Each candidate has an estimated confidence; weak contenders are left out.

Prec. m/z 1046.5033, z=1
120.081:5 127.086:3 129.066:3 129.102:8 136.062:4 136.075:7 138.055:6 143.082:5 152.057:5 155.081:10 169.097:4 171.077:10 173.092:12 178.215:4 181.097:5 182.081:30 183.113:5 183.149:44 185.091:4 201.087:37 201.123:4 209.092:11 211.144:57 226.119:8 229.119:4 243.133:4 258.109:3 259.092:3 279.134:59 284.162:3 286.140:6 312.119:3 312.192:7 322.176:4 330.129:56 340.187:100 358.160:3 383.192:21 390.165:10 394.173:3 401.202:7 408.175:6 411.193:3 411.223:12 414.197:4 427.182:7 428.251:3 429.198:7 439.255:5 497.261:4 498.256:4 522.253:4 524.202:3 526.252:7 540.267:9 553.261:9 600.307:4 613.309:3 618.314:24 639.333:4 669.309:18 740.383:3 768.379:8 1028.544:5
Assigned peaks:
182.081	y1 +Y
279.134	y2 +P
408.175	y3 +E
618.314	y5 +PI
201.087	b2 +AE
330.129	b3 +E
429.198	b4 +V
526.252	b5 +P
639.333	b6 +I
768.379	b7 +E
390.165	y3-H2O
600.307	y5-H2O
173.092	a2
401.202	a4
498.256	a5
740.383	a7
322.176	int(PIE-H2O)
340.187	int(PIE)
358.160	int(EEV)
439.255	int(EVPI)
136.075	imm. Y
ID: AEEVPIEPY (99%)
Elemental formula: C48H71N9O17
Source protein: 2-oxoisovalerate dehydrogenase subunit beta, mitochondrial (BCKDHB, P21953)
Taxon: Homo sapiens
Measured neutral mass: 1045.496 Da
Stretches of unproven order: A1-E2

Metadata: The sample under study is from Homo sapiens. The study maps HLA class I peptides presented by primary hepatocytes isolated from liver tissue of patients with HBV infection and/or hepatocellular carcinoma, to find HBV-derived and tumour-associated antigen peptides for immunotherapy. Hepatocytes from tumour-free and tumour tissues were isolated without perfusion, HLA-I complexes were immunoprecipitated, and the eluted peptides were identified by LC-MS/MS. Experimental condition: extract: HLA-I bound peptides (immunoprecipitation). The experiment did not involve protease digestion of the sample. Recorded with HCD fragmentation (instrument: Orbitrap Fusion Lumos).